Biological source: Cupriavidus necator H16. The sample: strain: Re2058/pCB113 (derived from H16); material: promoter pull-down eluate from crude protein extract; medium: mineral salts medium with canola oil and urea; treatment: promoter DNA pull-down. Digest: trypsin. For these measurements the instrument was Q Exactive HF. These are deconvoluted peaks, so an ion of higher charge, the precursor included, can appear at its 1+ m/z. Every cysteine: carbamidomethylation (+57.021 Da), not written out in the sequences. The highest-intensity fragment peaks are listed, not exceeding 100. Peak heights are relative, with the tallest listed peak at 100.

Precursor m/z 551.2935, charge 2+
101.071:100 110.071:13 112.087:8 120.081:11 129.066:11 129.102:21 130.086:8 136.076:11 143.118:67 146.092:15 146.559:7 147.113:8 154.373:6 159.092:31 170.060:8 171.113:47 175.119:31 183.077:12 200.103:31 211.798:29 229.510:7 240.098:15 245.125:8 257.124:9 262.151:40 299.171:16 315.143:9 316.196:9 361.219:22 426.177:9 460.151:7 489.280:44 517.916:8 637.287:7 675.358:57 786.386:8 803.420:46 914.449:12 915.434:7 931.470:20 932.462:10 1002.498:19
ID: VAQQWQVSR, 99%
Modified residues: none
Precursor mass error: -0.2 ppm
Bonds covered: 7 of 8
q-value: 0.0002
Measured neutral mass: 1100.572 Da
Order taken from the database: V1-A2
Identified fragments: 101.071 (imm(Q)), 143.118 (a2), 675.358 (y5), 171.113 (b2), 803.420 (y6), 489.280 (y4), 262.151 (y2), 159.092 (imm(W)), 175.119 (y1), 200.103 (int. AQ), 361.219 (y3), 931.470 (y7), 299.171 (b3), 914.449 (y7-NH3), 257.124 (int. QQ), 315.143 (int. QW), 112.087 (imm(R-NH3)), 786.386 (y6-NH3), 245.125 (y2-NH3)